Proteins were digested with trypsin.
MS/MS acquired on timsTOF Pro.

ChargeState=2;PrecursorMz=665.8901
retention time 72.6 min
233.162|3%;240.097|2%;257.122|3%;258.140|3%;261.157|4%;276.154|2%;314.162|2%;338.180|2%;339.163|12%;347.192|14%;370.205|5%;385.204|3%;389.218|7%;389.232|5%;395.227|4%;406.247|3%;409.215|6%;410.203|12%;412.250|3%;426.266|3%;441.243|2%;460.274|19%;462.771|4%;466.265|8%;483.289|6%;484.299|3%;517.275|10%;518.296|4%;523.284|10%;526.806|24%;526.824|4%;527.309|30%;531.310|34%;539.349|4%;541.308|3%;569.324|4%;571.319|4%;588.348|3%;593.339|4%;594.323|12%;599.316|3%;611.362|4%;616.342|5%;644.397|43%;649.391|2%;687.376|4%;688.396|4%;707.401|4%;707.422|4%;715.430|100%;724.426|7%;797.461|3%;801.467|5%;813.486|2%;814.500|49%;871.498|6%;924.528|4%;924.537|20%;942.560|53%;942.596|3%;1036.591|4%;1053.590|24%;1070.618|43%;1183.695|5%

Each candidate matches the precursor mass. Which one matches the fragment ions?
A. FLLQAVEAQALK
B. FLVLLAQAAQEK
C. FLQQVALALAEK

C = FLQQVALALAEK.

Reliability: 99%
Explained peaks: {"276.154": "y2 +EK", "347.192": "y3 +A", "460.274": "y4 +L", "531.310": "y5 +A", "644.397": "y6 +L", "715.430": "y7 +A", "814.500": "y8 +V", "942.560": "y9 +Q", "1070.618": "y10 +Q", "1183.695": "y11 +L", "261.157": "b2 +FL", "389.218": "b3 +Q", "517.275": "b4 +Q", "616.342": "b5 +V", "687.376": "b6 +A", "871.498": "b8 +LA", "258.140": "y2-H2O", "924.537": "y9-H2O", "462.771": "y9-H2O++", "1053.590": "y10-NH3", "526.806": "y10-H2O++", "599.316": "b5-NH3", "233.162": "a2", "588.348": "a5", "257.122": "internal QQ", "370.205": "internal LQQ", "385.204": "internal ALAE", "527.309": "y10-H2O++ M+1"}